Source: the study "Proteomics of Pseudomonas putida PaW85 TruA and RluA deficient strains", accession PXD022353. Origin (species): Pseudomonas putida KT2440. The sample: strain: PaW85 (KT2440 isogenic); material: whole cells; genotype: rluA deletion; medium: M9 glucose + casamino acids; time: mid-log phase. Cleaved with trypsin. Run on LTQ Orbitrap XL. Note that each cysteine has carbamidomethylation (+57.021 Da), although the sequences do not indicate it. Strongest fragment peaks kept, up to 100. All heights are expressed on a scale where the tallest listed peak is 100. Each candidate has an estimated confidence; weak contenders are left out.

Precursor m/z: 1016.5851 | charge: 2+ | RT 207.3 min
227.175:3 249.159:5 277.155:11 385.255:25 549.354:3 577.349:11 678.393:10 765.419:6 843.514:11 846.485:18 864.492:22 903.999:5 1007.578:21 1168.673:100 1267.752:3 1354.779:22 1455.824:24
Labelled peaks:
227.175 → b2
385.255 → y3
549.354 → a6
577.349 → b6
678.393 → b7
765.419 → b8
843.514 → y7
846.485 → b9-H2O
864.492 → b9
1007.578 → p-H2O++
1168.673 → y10
1267.752 → y11
1354.779 → y12
1455.824 → y13
Peptide candidates: {"LLVGGHTSVPLDLTMIPLR": 0.90}
PTMs: none | Formula: C92H158N24O25S | Calculated monoisotopic mass: 2031.1551 Da | Matched intensity: 93% | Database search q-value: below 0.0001 | Residues the ladder does not order: V3-H6, P10-D12, L13-I16, P17-R19